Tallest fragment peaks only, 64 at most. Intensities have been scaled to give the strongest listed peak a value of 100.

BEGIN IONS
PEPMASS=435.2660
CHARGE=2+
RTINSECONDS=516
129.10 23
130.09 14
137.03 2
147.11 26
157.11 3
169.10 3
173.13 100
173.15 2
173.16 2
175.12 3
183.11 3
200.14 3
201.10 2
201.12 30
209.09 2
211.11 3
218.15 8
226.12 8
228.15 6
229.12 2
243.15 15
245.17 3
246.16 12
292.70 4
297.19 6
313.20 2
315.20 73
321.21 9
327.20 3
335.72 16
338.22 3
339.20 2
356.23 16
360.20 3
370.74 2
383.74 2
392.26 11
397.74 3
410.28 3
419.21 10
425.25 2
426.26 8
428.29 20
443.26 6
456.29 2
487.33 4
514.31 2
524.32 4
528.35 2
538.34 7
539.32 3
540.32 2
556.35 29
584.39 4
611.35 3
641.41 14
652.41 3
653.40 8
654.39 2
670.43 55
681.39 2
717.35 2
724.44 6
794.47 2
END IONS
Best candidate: EVGPAIRK
Confidence in the match: almost certain, 99%
PTMs: none; Elemental formula: C38H68N12O11; Monoisotopic mass: 868.5131 Da; Precursor mass error: +5.0 ppm; Explained intensity: 23%; Bond coverage: 5 of 7; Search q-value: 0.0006; Species: Methanococcus maripaludis; Order taken from the database: A5-R7
Identified fragments:
201.12	a2
147.11	y1
129.10	y1-H2O
130.09	y1-NH3
641.41	y6
321.21	y6 2+
426.26	parent-H2O 2+
487.33	y4
584.39	y5
292.70	y5 2+
211.11	b2-H2O
229.12	b2
370.74	y7 2+

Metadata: The study covers Nitratidesulfovibrio vulgaris str. Hildenborough and Methanococcus maripaludis S2. Experimental condition: material: whole cells; medium: CCMA medium, anaerobic, 37 °C; time: stationary phase. Enzyme: trypsin. Peptides were fragmented with HCD and the spectra were recorded on Orbitrap Exploris 480.